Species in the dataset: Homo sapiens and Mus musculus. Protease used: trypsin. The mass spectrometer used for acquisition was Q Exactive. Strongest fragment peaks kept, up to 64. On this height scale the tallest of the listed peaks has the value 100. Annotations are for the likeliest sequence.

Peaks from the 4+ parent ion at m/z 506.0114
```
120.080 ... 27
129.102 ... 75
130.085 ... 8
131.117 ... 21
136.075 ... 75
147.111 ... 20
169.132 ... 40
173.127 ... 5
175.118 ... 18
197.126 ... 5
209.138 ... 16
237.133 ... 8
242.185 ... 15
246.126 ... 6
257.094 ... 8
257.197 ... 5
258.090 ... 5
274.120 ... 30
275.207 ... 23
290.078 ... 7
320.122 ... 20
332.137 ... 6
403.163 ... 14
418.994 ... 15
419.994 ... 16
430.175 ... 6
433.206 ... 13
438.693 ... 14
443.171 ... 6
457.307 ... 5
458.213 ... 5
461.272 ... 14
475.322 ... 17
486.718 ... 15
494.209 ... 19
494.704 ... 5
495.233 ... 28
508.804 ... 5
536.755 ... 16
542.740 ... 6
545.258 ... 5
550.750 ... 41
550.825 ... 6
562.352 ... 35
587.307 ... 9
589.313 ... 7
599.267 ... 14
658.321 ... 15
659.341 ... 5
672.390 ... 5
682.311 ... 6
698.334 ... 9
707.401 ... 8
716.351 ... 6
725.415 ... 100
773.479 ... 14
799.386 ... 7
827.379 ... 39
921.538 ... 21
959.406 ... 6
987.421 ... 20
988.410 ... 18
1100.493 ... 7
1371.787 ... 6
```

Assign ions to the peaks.
147.111: y1; 275.207: y2; 475.322: y4; 562.352: y5; 725.415: y6; 921.538: y8; 461.272: y8++; 274.120: b2; 403.163: b3; 458.213: b7++; 486.718: b8++; 1100.493: b9; 550.750: b9++; 599.267: b10++; 129.102: y1-H2O; 130.085: y1-NH3; 257.197: y2-H2O; 457.307: y4-H2O; 707.401: y6-H2O; 246.126: a2; 169.132: PV-CO internal; 197.126: PV internal; 242.185: LK internal; 258.090: PC[Carbamidomethyl] internal; 290.078: C[Carbamidomethyl]E internal; 443.171: PC[Carbamidomethyl]GQ internal; 136.075: immonium Y

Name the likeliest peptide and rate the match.
IC[Carbamidomethyl]EVRPC[Carbamidomethyl]GQPVYSSLKK
Probability correct: 99%

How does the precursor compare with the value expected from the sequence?
Calculated m/z: 506.0131; error: -3.4 ppm.